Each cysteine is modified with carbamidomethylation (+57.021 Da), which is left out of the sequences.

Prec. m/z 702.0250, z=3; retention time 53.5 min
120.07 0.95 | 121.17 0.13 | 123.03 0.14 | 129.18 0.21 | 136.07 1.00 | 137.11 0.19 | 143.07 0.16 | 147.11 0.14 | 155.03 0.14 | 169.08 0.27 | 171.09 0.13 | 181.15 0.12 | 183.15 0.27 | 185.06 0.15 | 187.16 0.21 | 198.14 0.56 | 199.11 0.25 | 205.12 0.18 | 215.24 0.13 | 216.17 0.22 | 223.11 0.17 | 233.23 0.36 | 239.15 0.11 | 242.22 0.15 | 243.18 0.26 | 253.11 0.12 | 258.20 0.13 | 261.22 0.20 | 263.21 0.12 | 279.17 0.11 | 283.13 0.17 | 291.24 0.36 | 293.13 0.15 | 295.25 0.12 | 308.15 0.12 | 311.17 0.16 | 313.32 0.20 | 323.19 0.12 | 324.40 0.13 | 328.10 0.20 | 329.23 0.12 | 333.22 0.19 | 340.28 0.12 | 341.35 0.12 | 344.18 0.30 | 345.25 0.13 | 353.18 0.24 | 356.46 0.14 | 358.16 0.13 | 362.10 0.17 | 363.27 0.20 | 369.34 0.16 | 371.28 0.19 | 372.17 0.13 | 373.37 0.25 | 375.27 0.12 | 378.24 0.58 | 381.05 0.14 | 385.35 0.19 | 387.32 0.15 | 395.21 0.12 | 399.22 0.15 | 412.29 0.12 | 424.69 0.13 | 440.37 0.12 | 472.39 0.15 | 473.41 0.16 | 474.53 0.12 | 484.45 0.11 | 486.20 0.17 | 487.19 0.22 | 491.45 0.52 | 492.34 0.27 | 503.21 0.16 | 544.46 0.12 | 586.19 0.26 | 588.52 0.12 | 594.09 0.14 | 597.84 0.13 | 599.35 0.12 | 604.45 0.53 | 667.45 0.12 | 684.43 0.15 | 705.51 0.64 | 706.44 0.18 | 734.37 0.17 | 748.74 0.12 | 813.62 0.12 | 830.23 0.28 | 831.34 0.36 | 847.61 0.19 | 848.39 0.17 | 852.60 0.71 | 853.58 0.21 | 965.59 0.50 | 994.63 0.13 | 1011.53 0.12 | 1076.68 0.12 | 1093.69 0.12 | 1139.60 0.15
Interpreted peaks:
147.11 → y1
291.24 → y3
378.24 → y4
491.45 → y5
604.45 → y6
705.51 → y7
852.60 → y8
965.59 → y9
1093.69 → y10
261.22 → b2
375.27 → b3
1011.53 → b8
1139.60 → b9
129.18 → y1-H2O
187.16 → y2-NH3
243.18 → b2-H2O
233.23 → a2
120.07 → imm. F
136.07 → imm. Y
706.44 → y7 isotope
853.58 → y8 isotope
Candidate peptides:
  FLNQEESYQLFTLISSGK: 0.99
Calculated mass: 2103.0524 Da
Precursor error: +0.3 ppm
Bonds covered: 11 of 17
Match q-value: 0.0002
Stretches of unproven order: F1-L2, Q4-Y8, S16-G17

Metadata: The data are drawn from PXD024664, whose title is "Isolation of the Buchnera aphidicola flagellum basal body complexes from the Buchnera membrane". The sample was obtained from Buchnera aphidicola str. APS (Acyrthosiphon pisum). Experimental condition: strain: APS (symbiont of Acyrthosiphon pisum); material: Buchnera cells isolated from pea aphids; host: Acyrthosiphon pisum line LSR1, 4th instar. enzyme=trypsin. Acquired on Orbitrap Fusion. Fragment tolerance: 0.5 m/z.